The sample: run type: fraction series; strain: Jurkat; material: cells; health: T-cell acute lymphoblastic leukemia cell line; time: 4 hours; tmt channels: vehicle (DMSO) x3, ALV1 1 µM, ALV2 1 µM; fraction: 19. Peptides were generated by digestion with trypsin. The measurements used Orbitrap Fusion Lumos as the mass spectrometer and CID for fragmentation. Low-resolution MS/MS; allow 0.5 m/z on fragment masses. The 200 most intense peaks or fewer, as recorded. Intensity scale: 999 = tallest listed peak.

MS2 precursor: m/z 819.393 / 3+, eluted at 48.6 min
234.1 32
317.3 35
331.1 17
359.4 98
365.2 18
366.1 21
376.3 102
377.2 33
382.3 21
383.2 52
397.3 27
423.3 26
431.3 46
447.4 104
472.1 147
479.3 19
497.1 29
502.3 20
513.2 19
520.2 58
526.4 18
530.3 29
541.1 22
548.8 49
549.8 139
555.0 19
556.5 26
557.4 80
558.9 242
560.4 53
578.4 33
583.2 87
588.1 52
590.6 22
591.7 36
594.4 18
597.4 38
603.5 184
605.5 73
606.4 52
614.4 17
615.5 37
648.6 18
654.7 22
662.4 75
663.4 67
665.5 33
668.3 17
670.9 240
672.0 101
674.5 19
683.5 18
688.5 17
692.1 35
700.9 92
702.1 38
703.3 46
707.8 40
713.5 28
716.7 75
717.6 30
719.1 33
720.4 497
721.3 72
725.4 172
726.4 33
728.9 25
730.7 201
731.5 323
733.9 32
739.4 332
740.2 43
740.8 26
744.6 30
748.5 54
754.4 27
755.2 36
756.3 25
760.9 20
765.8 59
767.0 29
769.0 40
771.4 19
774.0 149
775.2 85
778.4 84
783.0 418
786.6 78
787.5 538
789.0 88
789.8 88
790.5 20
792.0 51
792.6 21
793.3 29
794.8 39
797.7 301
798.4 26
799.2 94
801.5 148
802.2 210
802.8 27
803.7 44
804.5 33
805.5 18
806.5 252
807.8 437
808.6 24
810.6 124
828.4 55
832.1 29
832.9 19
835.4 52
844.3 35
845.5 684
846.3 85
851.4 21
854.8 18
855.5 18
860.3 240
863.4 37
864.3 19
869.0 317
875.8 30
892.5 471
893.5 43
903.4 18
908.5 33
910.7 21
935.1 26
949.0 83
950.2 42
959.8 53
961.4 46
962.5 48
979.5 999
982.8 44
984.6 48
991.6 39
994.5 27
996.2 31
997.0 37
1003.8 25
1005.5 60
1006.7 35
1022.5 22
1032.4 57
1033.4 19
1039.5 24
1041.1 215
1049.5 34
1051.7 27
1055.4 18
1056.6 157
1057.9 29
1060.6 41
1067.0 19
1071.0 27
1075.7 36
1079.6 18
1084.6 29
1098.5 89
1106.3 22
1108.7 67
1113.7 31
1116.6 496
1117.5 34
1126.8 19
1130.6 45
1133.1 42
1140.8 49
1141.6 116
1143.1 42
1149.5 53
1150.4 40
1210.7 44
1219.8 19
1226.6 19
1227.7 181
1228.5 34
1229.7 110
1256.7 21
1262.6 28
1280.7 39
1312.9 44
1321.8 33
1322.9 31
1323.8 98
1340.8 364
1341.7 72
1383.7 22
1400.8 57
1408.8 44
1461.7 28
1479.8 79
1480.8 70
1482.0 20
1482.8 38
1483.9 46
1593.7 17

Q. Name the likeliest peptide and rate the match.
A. [+229.1629]-EIMQNPNGNLHSGDC[+57.0215]LASNR - 99%

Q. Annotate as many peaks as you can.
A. 376.3 (y3) | 377.2 (y3 isotope) | 447.4 (y4) | 549.8 (y10-H2O++) | 558.9 (y10++) | 560.4 (y5) | 603.5 (b3) | 670.9 (b10++) | 700.9 (y13++) | 713.5 (b4-H2O) | 720.4 (y6) | 721.3 (y6 isotope) | 730.7 (b11-H2O++) | 731.5 (b4) | 739.4 (b11++) | 774.0 (b12-H2O++) | 783.0 (b12++) | 797.7 (y15-H2O++) | 806.5 (y15++) | 835.4 (y7) | 845.5 (b5) | 846.3 (b5 isotope) | 869.0 (b14++) | 892.5 (y8) | 893.5 (y8 isotope) | 949.0 (b15++) | 979.5 (y9) | 1056.6 (b7) | 1113.7 (b8) | 1116.6 (y10) | 1117.5 (y10 isotope) | 1141.6 (b19++) | 1210.7 (b9-NH3) | 1227.7 (b9) | 1228.5 (b9 isotope) | 1229.7 (y11) | 1323.8 (b10-NH3) | 1340.8 (b10) | 1341.7 (b10 isotope) | 1400.8 (y13)